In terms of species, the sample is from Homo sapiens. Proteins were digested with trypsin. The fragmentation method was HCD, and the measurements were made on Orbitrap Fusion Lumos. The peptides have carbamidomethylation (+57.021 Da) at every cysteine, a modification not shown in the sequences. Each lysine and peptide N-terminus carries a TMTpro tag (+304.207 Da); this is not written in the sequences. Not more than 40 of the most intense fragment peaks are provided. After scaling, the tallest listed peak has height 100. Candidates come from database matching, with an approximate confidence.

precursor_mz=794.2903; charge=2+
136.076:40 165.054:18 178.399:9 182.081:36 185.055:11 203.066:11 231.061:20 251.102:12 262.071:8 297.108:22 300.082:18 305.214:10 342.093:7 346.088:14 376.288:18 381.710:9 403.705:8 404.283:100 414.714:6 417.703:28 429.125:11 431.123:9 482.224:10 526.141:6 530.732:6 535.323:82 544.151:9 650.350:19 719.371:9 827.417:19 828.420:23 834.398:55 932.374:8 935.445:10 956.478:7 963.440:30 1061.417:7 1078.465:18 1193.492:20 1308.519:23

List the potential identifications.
{"VMDS[+79.9663]DEDDDY": "almost certain, 99%"}

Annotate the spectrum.
136.076,imm Y
182.081,y1
203.066,int(DD-CO)
231.061,int(DD)
297.108,y2
305.214,cleaved tag
346.088,int(DDD)
376.288,a1
404.283,b1
535.323,b2
650.350,b3
719.371,b4-H3PO4
834.398,b5-H3PO4
932.374,b5
963.440,b6-H3PO4
1061.417,b6
1078.465,b7-H3PO4
1193.492,b8-H3PO4
1308.519,b9-H3PO4